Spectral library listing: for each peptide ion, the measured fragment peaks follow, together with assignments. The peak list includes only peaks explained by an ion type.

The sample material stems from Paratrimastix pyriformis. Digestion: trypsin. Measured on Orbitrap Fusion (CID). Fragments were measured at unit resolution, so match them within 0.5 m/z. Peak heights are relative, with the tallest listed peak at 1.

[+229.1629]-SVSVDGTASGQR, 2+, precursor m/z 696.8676
289.26 <0.03> a1; 317.27 <0.12> b1; 388.22 <0.04> a2; 416.36 <0.10> b2; 447.15 <0.03> y4; 503.22 <0.08> b3; 584.37 <0.05> b4-H2O; 602.28 <0.09> b4; 619.25 <0.04> y6; 676.29 <1.00> y7;
677.31 <0.09> y7 M+1; 687.84 <0.46> precursor-H2O++; 717.40 <0.72> b5; 718.36 <0.05> b5 M+1; 774.47 <0.03> b6; 791.17 <0.08> y8; 875.42 <0.06> b7; 890.39 <0.06> y9; 928.47 <0.04> b8-H2O; 946.55 <0.07> b8;
977.56 <0.20> y10; 1033.63 <0.05> b9; 1076.50 <0.10> y11; 1090.68 <0.05> b10; 1218.71 <0.06> b11
Confidence: 0.99

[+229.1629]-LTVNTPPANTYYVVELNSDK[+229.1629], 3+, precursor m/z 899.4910
376.32 <0.18> y1; 491.26 <0.19> y2; 543.35 <0.06> b3; 578.35 <0.23> y3; 610.98 <0.14> b10-H2O++; 620.17 <0.18> b10++; 657.32 <0.07> b4; 674.24 <0.12> y4-H2O; 675.44 <0.28> y4-NH3; 692.61 <1.00> y4 or b11-H2O++;
701.50 <0.12> b11++; 758.32 <0.21> b5; 759.39 <0.13> b5 M+1; 774.16 <0.12> b12-H2O++; 783.00 <0.41> b12++; 805.44 <0.20> y5; 806.51 <0.10> y5 M+1; 823.55 <0.06> b13-H2O++; 832.95 <0.61> b13++; 882.42 <0.64> b14++;
917.49 <0.07> y6-NH3; 934.44 <0.16> y6; 935.42 <0.11> y6 M+1; 946.81 <0.41> b15++; 1003.30 <0.38> b16++; 1033.65 <0.10> y7; 1401.89 <0.08> b11; 1402.90 <0.08> b11 M+1; 1564.86 <0.06> b12
Confidence: 0.99

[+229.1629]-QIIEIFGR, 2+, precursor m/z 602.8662
358.29 <0.36> b1; 379.10 <0.09> y3; 443.38 <0.08> a2; 471.25 <0.26> b2; 492.20 <0.88> y4; 584.44 <0.26> b3; 594.00 <0.64> precursor-H2O++; 621.23 <0.12> y5; 713.40 <1.00> b4; 734.39 <0.34> y6;
826.58 <0.46> b5; 847.47 <0.42> y7; 973.59 <0.20> b6; 1030.62 <0.11> b7
Confidence: 0.99

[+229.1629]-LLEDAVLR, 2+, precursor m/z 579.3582
175.18 <0.07> y1; 271.24 <0.08> y2-NH3; 288.24 <0.02> y2; 315.34 <0.07> a1; 343.31 <0.11> b1; 456.35 <0.09> b2; 458.28 <0.90> y4; 459.29 <0.04> y4 M+1; 556.25 <0.03> y5-NH3; 557.40 <0.10> a3;
567.42 <0.05> b3-H2O; 570.32 <0.11> precursor-H2O++; 573.27 <0.13> y5; 585.35 <0.06> b3; 700.37 <1.00> b4; 702.21 <0.07> y6; 771.35 <0.20> b5; 815.41 <0.21> y7; 870.52 <0.34> b6; 983.65 <0.20> b7
Confidence: 0.99

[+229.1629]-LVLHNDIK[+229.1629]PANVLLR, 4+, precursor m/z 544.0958
346.88 <0.41> b4++; 403.91 <0.26> b5++; 442.40 <0.12> b2; 461.16 <0.35> b6++; 464.91 <0.75> b8+++; 555.31 <0.42> b3; 556.35 <0.18> b3 M+1; 570.57 <0.48> y8++; 614.34 <0.10> y5; 627.03 <0.47> y9++;
684.81 <0.51> y10++; 696.49 <0.15> b8++; 741.63 <1.00> y11++; 782.54 <0.22> y7; 783.60 <0.11> y7 M+1
Confidence: 0.99